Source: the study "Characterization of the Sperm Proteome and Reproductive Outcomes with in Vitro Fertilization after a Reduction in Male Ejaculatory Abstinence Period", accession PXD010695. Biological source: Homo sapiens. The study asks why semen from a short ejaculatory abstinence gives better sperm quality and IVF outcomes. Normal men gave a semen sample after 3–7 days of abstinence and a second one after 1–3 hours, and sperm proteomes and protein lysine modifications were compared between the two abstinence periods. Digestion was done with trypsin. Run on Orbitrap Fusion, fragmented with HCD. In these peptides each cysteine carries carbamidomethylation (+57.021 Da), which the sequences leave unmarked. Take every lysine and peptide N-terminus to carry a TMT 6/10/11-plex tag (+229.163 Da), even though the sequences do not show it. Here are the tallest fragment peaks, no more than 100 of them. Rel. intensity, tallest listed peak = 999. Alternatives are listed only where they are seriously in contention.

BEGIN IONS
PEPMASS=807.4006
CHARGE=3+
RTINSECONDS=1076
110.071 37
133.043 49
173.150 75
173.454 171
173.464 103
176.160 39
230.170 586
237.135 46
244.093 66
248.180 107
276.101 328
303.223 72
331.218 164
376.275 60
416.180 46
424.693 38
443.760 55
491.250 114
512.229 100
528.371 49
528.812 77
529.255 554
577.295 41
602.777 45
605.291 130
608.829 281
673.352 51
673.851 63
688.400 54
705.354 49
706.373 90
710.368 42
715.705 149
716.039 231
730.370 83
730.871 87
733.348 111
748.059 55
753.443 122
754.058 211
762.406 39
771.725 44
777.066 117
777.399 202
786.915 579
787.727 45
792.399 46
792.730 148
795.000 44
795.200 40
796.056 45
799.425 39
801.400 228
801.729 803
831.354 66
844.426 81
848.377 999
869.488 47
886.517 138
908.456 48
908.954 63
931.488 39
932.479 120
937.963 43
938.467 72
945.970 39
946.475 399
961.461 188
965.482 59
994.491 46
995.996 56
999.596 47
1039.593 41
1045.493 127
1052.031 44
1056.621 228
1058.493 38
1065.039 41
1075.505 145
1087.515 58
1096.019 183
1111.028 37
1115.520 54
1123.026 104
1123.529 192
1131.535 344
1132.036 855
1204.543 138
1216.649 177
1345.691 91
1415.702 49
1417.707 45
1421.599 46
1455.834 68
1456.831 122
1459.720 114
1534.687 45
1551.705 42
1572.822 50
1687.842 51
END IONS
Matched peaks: y2 +PC 276.101, y4 +PR 529.255, y5 +K 886.517, y5^2 443.760, y6 +L 999.596, y7 +G 1056.621, y7^2 528.812, y8 +C 1216.649, y8^2 608.829, y9 +E 1345.691, y9^2 673.352, y10^2 +N 730.370, y11 +L 1572.822, y11^2 786.915, y12 +D 1687.842, y12^2 844.426, y13^2 +Q 908.456, y14^2 +N 965.482, y15^2 +C 1045.493, b1 +T 331.218, b2 +C 491.250, b3 +N 605.291, b4 +Q 733.348, b5 +D 848.377, b6 +L 961.461, b7 +N 1075.505, b8 +E 1204.543, b10 +CG 1421.599, b11 +L 1534.687, b12^2 +K 946.475, y4-NH3 512.229, y5-NH3 869.488, y7-NH3 1039.593, b5-NH3 831.354, b12-NH3^2 937.963, a1 303.223, a3 577.295, a4 705.354, p-H2O^3 801.400, p-NH3^3 801.729, int QD 244.093, int GLK 528.371, int CGLK 688.400, immonium C(cam) 133.043, tag ion 230.170, y9^2 13C 673.851, y10^2 13C 730.871, y13^2 13C 908.954, b12-NH3^2 13C 938.467
Sequence: TCNQDLNECGLKPRPC (99%)
Theoretical neutral mass: 2419.1812 Da
Intensity explained: 61%
Bonds covered: 13 of 15
Protein: Nephronectin (NPNT, Q6UXI9)
Neutral mass: 2419.180 Da